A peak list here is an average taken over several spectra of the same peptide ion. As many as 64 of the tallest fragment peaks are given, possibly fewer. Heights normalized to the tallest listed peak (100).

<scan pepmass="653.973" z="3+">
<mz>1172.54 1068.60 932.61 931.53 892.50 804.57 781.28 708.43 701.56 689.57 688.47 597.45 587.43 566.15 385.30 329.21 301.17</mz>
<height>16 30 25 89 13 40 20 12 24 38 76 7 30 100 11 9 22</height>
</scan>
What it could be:
- TYHVLM(ox)MHQDTSPDLR	55%
- TYHVLMM(ox)HQDTSPDLR	30%
The peaks do not settle the modification site.
Assigned peaks for the first candidate:
y5: 587.43
y6: 688.47
y8: 931.53
y9: 1068.60
y14+++: 566.15
b7: 892.50
y3-H2O: 385.30
b5-NH3: 597.45
y6 isotope: 689.57
y8 isotope: 932.61

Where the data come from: The analysed material came from Zea mays. Note that fragmentation was by HCD. Fragment tolerance: 0.5 m/z.